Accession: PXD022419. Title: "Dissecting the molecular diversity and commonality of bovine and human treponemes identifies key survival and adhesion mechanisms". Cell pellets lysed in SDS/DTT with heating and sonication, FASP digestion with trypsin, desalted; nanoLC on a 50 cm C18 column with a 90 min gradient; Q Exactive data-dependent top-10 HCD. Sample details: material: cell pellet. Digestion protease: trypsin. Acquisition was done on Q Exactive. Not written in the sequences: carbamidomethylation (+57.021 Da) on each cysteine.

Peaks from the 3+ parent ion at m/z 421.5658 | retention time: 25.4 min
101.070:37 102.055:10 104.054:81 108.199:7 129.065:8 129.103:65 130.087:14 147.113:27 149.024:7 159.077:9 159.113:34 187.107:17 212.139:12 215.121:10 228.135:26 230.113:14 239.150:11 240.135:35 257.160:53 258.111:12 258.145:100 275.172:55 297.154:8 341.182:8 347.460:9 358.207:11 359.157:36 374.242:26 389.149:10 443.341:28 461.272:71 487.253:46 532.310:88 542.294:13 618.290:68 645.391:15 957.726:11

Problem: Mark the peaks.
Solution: 147.11 y1; 275.17 y2; 374.24 y3; 461.27 y4; 532.31 y5; 645.39 y6; 358.21 b3; 487.25 b4; 618.29 b5; 129.10 y1-H2O; 130.09 y1-NH3; 257.16 y2-H2O; 258.15 y2-NH3; 212.14 b2-H2O; 341.18 b3-NH3; 159.08 internal-AS; 159.11 internal-SV-CO; 187.11 internal-SV; 228.14 internal-VQ; 230.11 internal-TQ; 258.11 internal-QE; 359.16 internal-TQE; 389.15 internal-QEM; 101.07 imm. Q; 102.06 imm. E; 104.05 imm. M

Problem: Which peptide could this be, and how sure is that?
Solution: KTQEMIASVQK, 99%

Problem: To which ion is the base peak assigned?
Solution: Ion y2-NH3 is the peak at m/z 258.145: the last 2 residues (QK), charge 1+ after loss of ammonia.

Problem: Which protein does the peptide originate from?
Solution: Sec translocon accessory complex subunit YajC (HMPREF9195_00362, A0AA87NVK5, Treponema medium), residues 43 to 53.

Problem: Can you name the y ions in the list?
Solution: y1, y2, y3, y4, y5 and y6.